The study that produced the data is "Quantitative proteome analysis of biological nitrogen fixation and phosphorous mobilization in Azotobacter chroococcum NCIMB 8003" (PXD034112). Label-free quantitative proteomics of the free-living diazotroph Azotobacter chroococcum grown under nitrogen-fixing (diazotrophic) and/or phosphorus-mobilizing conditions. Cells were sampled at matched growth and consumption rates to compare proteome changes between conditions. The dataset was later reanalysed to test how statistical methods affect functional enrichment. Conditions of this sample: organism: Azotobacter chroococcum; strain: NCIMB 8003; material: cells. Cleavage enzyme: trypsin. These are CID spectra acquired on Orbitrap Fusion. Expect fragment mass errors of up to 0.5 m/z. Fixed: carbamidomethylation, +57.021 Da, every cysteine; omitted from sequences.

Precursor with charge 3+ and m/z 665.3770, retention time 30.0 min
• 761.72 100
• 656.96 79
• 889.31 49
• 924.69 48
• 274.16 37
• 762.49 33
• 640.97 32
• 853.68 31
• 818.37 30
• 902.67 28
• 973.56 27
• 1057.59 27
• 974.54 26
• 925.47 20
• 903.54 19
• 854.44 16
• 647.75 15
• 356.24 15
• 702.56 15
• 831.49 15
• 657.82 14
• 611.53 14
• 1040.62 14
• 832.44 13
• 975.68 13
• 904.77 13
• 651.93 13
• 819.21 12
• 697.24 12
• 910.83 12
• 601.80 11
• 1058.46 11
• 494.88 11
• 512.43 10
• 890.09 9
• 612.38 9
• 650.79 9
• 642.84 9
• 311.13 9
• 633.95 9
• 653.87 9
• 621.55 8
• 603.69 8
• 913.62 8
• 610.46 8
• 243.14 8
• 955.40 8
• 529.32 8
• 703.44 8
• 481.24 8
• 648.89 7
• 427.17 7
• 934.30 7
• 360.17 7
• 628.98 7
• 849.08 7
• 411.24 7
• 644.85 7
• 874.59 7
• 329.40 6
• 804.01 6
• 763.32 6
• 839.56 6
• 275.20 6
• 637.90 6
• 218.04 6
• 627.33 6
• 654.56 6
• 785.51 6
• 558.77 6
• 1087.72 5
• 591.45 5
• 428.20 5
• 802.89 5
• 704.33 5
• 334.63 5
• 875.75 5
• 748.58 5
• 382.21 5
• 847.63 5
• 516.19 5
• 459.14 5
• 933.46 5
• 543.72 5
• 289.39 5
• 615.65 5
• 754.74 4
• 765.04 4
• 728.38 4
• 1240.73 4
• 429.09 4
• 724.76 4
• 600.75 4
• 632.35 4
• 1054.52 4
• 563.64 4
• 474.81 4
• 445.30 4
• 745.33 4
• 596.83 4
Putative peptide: AAREGRNPQTGAALQIAAAK (0.75); else AAREGRNPQTGAAIQIAAAK (0.20)
I/L variants: identical fragment masses.
Matched peaks for the leading candidate:
  761.72 b15^2
  889.31 b18^2
  924.69 b19^2
  640.97 b13^2
  853.68 b17^2
  818.37 b16^2
  611.53 y13-H2O^2
  913.62 y10
  360.17 y4
  411.24 b4-NH3
  218.04 y2
  785.51 y8